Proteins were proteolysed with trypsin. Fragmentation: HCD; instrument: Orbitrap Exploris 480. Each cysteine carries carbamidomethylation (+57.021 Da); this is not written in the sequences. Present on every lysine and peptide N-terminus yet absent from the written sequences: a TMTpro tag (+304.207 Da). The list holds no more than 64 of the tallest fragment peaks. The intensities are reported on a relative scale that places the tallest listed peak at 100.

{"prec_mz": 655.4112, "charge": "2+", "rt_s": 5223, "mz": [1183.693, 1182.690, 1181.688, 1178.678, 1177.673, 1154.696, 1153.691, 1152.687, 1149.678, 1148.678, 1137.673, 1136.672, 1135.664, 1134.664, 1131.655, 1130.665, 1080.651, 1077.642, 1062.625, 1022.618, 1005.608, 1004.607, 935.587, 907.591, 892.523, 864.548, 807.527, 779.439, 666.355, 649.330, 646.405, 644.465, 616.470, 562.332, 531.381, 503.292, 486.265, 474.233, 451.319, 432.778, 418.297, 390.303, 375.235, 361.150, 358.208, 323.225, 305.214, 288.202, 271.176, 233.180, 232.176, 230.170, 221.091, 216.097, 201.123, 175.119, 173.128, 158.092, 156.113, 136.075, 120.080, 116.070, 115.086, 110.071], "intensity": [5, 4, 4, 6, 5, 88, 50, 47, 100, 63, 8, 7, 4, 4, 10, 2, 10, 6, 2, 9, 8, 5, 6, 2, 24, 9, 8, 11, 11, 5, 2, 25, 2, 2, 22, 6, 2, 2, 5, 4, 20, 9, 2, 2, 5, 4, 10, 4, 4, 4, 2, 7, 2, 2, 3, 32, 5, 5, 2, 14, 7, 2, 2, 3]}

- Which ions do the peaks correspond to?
  175.119 (y1 +R); 288.202 (y2 +I); 375.235 (y3 +S); 503.292 (y5 +GA); 666.355 (y6 +Y); 779.439 (y7 +I); 892.523 (y8 +L); 418.297 (b1 +L); 531.381 (b2 +L); 644.465 (b3 +I); 807.527 (b4 +Y); 864.548 (b5 +G); 935.587 (b6 +A); 1022.618 (b7 +S); 158.092 (y1-NH3); 271.176 (y2-NH3); 358.208 (y3-NH3); 486.265 (y5-NH3); 649.330 (y6-NH3); 1004.607 (b7-H2O); 390.303 (a1); 616.470 (a3); 907.591 (a6); 646.405 (precursor-H2O²⁺); 216.097 (internal GAS); 136.075 (imm. Y); 305.214 (intact tag)

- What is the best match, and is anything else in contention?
  LLIYGASIR
Estimated confidence: confident
Next best: nothing close

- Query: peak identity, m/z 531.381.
  Identity of m/z 531.381: b2 - the first 2 residues (LL), charge 1+.

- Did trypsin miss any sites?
  Zero missed sites.

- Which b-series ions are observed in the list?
  b1, b2, b3, b4, b5, b6 and b7.

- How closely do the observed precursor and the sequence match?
  With a calculated m/z of 655.4118, the error comes to -0.9 ppm.